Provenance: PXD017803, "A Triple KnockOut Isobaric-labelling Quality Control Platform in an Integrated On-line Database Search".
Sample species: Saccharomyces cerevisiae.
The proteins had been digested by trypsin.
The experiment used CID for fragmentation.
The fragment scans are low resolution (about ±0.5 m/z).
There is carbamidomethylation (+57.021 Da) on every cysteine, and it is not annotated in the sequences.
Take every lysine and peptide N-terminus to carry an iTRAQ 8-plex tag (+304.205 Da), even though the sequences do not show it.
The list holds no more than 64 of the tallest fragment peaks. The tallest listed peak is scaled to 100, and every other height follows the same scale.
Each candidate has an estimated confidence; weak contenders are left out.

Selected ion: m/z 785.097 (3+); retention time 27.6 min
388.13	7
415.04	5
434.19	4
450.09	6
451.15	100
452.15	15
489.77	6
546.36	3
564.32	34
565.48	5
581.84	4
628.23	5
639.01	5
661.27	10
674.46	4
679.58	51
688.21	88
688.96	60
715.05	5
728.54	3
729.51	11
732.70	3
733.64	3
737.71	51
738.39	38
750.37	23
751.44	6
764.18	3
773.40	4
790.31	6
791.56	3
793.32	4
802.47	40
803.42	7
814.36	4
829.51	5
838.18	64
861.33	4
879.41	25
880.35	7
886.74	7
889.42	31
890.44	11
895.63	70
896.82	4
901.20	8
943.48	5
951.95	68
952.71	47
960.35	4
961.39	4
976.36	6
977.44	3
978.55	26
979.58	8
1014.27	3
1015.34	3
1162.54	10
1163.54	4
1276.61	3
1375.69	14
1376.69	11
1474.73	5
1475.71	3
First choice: ENLEVSGENVVEADLK - 99%
Calculated monoisotopic mass: 2352.2634 Da | Matched intensity: 75% | Protein match: Cytochrome b-c1 complex subunit 2, mitochondrial (QCR2, P07257) | Taxon: Saccharomyces cerevisiae | Order not shown by the fragments: E1-L3, G7-E8
Peak assignments:
388.13	7 "n/a"
415.04	5 "n/a"
434.19	4 "n/a"
450.09	6 "n/a"
451.15	100 "y1"
452.15	15 "y1 isotope"
489.77	6 "y6²⁺"
546.36	3 "y2-H2O"
564.32	34 "y2"
565.48	5 "y2 isotope"
581.84	4 "b8²⁺"
628.23	5 "n/a"
639.01	5 "n/a"
661.27	10 "b3"
674.46	4 "n/a"
679.58	51 "b10-H2O²⁺ or y3"
688.21	88 "b10²⁺"
688.96	60 "n/a"
715.05	5 "n/a"
728.54	3 "n/a"
729.51	11 "n/a"
732.70	3 "n/a"
733.64	3 "n/a"
737.71	51 "b11²⁺"
738.39	38 "n/a"
750.37	23 "y4"
751.44	6 "y4 isotope"
764.18	3 "n/a"
773.40	4 "n/a"
790.31	6 "b4"
791.56	3 "n/a"
793.32	4 "b12-H2O²⁺"
802.47	40 "b12²⁺"
803.42	7 "n/a"
814.36	4 "n/a"
829.51	5 "n/a"
838.18	64 "b13²⁺"
861.33	4 "n/a"
879.41	25 "y5"
880.35	7 "y5 isotope"
886.74	7 "n/a"
889.42	31 "b5"
890.44	11 "b5 isotope"
895.63	70 "b14²⁺"
896.82	4 "n/a"
901.20	8 "n/a"
943.48	5 "n/a"
951.95	68 "b15²⁺"
952.71	47 "n/a"
960.35	4 "n/a"
961.39	4 "n/a"
976.36	6 "b6"
977.44	3 "b6 isotope"
978.55	26 "y6"
979.58	8 "y6 isotope"
1014.27	3 "n/a"
1015.34	3 "n/a"
1162.54	10 "b8"
1163.54	4 "b8 isotope"
1276.61	3 "b9"
1375.69	14 "b10"
1376.69	11 "b10 isotope"
1474.73	5 "b11"
1475.71	3 "b11 isotope"